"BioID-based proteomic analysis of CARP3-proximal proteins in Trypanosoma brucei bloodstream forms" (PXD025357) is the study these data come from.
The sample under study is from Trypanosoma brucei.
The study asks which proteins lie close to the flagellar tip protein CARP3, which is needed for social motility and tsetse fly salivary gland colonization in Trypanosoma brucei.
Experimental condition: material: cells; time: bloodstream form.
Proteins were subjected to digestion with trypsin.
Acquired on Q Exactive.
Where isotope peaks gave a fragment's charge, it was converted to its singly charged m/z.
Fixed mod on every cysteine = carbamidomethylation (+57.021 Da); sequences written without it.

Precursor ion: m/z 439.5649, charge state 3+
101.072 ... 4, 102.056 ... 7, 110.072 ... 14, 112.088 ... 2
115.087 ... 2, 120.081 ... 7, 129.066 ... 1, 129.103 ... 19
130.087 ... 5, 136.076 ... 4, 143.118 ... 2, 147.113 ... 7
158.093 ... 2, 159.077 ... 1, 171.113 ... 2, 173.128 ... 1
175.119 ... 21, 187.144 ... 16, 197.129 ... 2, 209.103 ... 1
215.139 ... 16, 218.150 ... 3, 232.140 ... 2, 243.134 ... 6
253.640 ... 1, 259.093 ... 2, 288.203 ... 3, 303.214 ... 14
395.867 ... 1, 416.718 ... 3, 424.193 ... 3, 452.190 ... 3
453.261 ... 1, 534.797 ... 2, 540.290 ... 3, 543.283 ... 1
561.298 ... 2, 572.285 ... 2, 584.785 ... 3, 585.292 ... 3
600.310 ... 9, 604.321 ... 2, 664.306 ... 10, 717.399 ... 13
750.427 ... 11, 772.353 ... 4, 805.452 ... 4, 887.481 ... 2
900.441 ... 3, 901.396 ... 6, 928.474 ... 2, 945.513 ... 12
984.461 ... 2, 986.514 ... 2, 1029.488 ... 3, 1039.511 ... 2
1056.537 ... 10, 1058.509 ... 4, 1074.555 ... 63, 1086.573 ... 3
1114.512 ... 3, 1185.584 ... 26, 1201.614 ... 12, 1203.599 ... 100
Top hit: IEEIDREEKR (confidence 99%)
Elemental formula: C54H93N17O21
Precursor error: -0.2 ppm
Intensity explained: 59%
Bonds covered: 8 of 9
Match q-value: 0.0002
From protein: 73 kDa paraflagellar rod protein (PFRC, Q26789)
Observed mass: 1315.673 Da
Interpreted peaks: 102.056: immonium E | 112.088: immonium R-NH3 | 158.093: y1-NH3 | 175.119: y1 | 215.139: a2 | 243.134: b2 | 259.093: internal EE | 303.214: y2 | 416.718: y6++ | 561.298: y4 | 717.399: y5 | 945.513: y7 | 1056.537: y8-H2O | 1074.555: y8 | 1185.584: y9-H2O | 1203.599: y9